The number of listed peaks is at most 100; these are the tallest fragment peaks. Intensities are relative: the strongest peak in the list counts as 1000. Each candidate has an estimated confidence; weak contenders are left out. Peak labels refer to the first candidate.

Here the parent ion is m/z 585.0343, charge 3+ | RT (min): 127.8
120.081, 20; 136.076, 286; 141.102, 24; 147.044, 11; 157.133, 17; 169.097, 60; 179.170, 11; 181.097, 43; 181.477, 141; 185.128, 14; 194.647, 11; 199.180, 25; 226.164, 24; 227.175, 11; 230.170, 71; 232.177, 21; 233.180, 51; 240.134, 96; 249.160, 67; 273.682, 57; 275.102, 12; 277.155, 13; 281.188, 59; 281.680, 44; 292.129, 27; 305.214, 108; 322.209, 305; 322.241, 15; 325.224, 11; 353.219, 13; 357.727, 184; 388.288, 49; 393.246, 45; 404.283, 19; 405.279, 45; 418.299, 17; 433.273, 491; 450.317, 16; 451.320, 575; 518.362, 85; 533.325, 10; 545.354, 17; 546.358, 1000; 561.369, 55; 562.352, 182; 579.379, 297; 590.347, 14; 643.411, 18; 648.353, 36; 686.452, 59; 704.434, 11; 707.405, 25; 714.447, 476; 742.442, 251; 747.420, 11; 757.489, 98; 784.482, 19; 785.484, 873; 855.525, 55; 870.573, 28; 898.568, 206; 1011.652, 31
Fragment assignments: 451.320 -> y1 +K[TMTpro], 226.164 -> y1^2, 579.379 -> y2 +Q, 742.442 -> y3 +Y, 855.525 -> y4 +L, 433.273 -> b1 +[TMTpro]-Q, 546.358 -> b2 +L, 643.411 -> b3 +P, 714.447 -> b4 +A, 785.484 -> b5 +A, 898.568 -> b6 +I, 1011.652 -> b7 +L, 561.369 -> y2-H2O, 562.352 -> y2-NH3, 281.680 -> y2-NH3^2, 405.279 -> a1, 518.362 -> a2, 686.452 -> a4, 757.489 -> a5, 870.573 -> a6, 141.102 -> int PA-CO, 157.133 -> int AI-CO, 169.097 -> int PA, 185.128 -> int AI, 199.180 -> int IL-CO, 227.175 -> int IL, 240.134 -> int PAA, 249.160 -> int LY-CO, 277.155 -> int LY, 292.129 -> int YQ, 353.219 -> int LPAA, 136.076 -> imm(Y), 305.214 -> tag ion
Best hit: [TMTpro]-QLPAAILYQK[TMTpro], secure
Intensity explained: 81%
Bond coverage: 9 of 9
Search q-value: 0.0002
Order taken from the database: none

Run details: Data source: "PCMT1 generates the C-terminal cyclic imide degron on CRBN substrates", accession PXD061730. Organisms in this study: Homo sapiens and Mus musculus. Sample conditions: run type: fraction series; material: hippocampus; tmt channels: wild type and Crbn knockout mice (4 each); fraction: 10. The digesting enzyme was trypsin. Acquired on Orbitrap Eclipse with HCD.